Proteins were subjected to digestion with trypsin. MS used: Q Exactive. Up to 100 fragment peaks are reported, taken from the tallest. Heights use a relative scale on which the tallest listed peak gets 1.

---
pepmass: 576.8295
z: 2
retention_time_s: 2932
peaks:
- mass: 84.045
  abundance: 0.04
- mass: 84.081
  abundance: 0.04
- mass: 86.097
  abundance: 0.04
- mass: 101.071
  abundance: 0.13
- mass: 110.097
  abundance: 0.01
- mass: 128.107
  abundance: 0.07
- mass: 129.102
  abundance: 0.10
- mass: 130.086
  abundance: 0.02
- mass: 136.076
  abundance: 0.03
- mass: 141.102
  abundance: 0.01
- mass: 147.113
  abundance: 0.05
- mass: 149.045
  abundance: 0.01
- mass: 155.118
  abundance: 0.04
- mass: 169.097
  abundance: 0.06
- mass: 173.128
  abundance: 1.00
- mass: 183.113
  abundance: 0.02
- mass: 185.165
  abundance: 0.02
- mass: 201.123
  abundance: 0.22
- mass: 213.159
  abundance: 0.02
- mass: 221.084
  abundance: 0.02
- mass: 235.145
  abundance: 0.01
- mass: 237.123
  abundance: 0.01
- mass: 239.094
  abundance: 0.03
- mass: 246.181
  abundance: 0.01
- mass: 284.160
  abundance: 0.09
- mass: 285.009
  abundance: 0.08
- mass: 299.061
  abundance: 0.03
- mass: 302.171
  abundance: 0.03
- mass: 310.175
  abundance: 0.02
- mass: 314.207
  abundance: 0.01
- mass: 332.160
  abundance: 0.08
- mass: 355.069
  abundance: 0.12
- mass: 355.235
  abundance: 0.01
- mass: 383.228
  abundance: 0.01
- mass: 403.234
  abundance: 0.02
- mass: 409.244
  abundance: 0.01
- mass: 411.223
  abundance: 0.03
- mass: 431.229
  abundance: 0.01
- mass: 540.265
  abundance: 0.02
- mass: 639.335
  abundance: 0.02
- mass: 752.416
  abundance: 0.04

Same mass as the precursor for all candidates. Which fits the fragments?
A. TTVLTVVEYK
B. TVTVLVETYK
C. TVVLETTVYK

It is B, TVTVLVETYK.

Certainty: 0.99
Marked peaks:
84.045	immonium E-18
84.081	immonium K-17
86.097	immonium L/I
129.102	y1-18
130.086	y1-17
136.076	immonium Y
147.113	y1
173.128	a2
183.113	b2-18
185.165	int VL-28
201.123	b2
213.159	int VL
284.160	b3-18
302.171	b3
310.175	y2
314.207	int TVL
383.228	b4-18
411.223	y3
540.265	y4
639.335	y5
752.416	y6